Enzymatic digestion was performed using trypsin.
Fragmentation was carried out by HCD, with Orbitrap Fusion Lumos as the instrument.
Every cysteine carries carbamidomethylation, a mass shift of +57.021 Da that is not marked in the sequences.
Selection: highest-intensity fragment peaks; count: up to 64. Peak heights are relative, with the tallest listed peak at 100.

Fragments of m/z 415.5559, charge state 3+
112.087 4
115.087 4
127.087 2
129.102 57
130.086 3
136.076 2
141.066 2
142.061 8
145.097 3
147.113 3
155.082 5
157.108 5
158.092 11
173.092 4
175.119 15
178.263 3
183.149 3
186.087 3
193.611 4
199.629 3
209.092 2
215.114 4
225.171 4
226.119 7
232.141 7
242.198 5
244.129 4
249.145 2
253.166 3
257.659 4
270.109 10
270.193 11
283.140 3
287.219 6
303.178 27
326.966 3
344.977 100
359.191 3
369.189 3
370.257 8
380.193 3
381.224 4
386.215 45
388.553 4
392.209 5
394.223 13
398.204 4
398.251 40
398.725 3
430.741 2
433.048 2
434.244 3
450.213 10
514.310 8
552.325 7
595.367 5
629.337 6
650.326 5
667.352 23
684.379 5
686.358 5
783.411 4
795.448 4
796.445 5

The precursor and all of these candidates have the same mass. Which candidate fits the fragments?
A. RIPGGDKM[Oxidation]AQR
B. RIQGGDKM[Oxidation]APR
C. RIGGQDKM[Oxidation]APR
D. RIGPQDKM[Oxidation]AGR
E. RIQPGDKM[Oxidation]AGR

E, peptide RIQPGDKM[Oxidation]AGR.

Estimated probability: 99%
Explained peaks:
386.215: y4-CH4SO
398.251: b3
303.178: y3
667.352: b6
175.119: y1
394.223: p-CH4SO³⁺
270.193: b2
158.092: y1-NH3
450.213: y4
270.109: int. PGD
370.257: a3
514.310: y5-CH4SO
232.141: y2
552.325: b5
629.337: y6-CH4SO
686.358: y7-CH4SO
157.108: y1-H2O
650.326: b6-NH3
242.198: a2
398.204: int. PGDK
783.411: y8-CH4SO
112.087: R-NH3 immonium
381.224: b3-NH3
215.114: y2-NH3
795.448: b7
199.629: b3²⁺
283.140: y8³⁺
253.166: b2-NH3
127.087: b2-NH3²⁺